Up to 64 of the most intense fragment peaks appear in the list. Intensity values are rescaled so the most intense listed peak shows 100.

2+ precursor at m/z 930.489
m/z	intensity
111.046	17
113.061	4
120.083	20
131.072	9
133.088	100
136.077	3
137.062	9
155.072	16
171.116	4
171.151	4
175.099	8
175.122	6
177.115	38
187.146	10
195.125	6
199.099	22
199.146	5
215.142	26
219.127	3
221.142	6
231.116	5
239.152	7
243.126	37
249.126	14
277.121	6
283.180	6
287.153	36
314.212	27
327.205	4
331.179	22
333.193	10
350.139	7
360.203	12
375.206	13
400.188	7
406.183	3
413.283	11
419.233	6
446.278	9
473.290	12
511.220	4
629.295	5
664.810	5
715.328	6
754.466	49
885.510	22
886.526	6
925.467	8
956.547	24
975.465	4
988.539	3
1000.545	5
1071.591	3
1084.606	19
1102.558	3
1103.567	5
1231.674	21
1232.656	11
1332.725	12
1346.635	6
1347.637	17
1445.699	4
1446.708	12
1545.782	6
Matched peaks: {"y1 +R": 175.12, "y3 +GQ": 360.20, "y4 +L": 473.29, "y7 +PAI": 754.47, "y8 +M": 885.51, "y9 +A": 956.55, "y10 +Q": 1084.61, "y11 +F": 1231.67, "y12 +T": 1332.73, "b2 +LG": 171.12, "b4 +ND": 400.19, "b6 +QT": 629.30, "b9 +FQA": 975.47, "b5-NH3": 511.22, "imm F": 120.08}
Ranking:
* LGNDQTFQAMPAILGQR, 99%
Mods: none
Bond coverage: 11 of 16
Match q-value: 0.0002
Measured neutral mass: 1858.963 Da
Another precursor seems to contribute: TLVVVDEDNENAILSAR/2 at m/z 929.49, with b2 215.14, b3 314.21, y3 333.19, b4 413.28, y4 446.28, y10 1102.56, y12 1346.64, y13 1445.70

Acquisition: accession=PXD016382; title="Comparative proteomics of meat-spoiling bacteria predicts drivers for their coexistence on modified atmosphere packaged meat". Protease: trypsin. Acquired on Q Exactive HF-X with HCD.